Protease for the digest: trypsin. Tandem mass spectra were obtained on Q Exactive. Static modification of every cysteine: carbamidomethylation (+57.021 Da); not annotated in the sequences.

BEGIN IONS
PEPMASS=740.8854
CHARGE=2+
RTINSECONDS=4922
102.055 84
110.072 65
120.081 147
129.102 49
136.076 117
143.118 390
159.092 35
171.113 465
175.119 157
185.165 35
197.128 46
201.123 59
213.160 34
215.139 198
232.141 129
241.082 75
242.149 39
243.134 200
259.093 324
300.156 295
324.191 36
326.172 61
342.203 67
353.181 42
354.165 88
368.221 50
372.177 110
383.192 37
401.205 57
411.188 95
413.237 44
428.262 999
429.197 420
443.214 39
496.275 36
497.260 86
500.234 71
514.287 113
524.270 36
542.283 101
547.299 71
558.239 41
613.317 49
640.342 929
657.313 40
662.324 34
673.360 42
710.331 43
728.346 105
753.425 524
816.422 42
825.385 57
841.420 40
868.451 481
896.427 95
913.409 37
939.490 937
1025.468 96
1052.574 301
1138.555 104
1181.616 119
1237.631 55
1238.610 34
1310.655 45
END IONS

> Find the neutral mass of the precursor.
Neutral mass: 1479.756 Da; formula: (m/z − 1.00728) × 2.

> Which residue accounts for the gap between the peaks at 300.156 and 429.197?
The peaks are 129.041 apart, matching glutamate (E) with residue mass 129.043.

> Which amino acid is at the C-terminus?
R, that is, arginine.

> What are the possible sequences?
GLEEIADLPDPVGR - 99%

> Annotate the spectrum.
- 102.055: imm(E)
- 143.118: a2
- 171.113: b2
- 175.119: y1
- 197.128: internal-PV
- 232.141: y2
- 241.082: internal-EE-H2O
- 259.093: internal-EE
- 300.156: b3
- 326.172: internal-DLP
- 354.165: internal-LEE-H2O
- 372.177: internal-LEE
- 401.205: a4
- 411.188: b4-H2O
- 413.237: internal-IADL
- 428.262: y4
- 429.197: b4
- 443.214: internal-EEIA
- 514.287: a5
- 524.270: b5-H2O
- 542.283: b5
- 613.317: b6
- 640.342: y6
- 710.331: b7-H2O
- 728.346: b7
- 753.425: y7
- 868.451: y8
- 939.490: y9
- 1052.574: y10
- 1181.616: y11
- 1310.655: y12
Probably mixed in: EIVLEAYDGFAPR, charge 2, m/z 740.38; its peaks: b2 243.134, b3 342.203, y5 547.299, y6 662.324, y7 825.385, y8 896.427, y9 1025.468, y10 1138.555